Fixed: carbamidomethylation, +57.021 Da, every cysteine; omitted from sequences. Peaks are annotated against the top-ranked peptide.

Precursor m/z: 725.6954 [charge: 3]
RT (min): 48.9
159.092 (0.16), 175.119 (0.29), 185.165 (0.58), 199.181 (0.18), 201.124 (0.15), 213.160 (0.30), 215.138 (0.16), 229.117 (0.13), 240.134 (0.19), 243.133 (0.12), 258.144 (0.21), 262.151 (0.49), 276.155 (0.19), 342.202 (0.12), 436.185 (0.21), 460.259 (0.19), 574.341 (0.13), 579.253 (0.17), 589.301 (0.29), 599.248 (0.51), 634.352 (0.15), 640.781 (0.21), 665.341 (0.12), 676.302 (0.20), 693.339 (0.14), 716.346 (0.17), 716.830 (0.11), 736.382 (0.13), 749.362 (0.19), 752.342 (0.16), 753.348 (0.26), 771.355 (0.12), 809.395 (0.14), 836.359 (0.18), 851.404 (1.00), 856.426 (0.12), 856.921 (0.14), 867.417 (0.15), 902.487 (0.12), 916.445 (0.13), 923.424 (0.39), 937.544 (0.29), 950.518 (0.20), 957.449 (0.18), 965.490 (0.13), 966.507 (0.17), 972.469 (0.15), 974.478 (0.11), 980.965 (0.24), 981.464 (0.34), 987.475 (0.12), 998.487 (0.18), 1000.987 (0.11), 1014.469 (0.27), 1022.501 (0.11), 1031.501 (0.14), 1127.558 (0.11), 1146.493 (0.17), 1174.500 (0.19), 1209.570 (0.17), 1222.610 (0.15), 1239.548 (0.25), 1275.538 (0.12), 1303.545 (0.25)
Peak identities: y1 +R (175.119); y8++ (460.259); y10++ +EE (589.301); y17++ (974.478); b9 (998.487); b18++ (1000.987); y8-NH3 (902.487); b9-NH3 (981.464); b11-NH3 (1239.548)
Sequences that fit:
  ARLELENGDEEERFAAVAR 0.90
Modified residues: none
Explained intensity: 14%
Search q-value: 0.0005
Neutral mass: 2174.064 Da
Residues whose order the peaks leave open: A1-R2, L3-D9, E12-A18
Looks chimeric with: FRDVFADYCEK, 2+, precursor 725.33. Ions: y2 (276.155); y3 (436.185); y4 (599.248); b5 (665.341); b6 (736.382); b7 (851.404); b8 (1014.469); b9 (1174.500); b10 (1303.545)

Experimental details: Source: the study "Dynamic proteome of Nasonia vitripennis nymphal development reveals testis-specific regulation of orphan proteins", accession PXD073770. Origin (species): Nasonia vitripennis. Peptides were produced with trypsin as the protease. The instrument used was Q Exactive HF.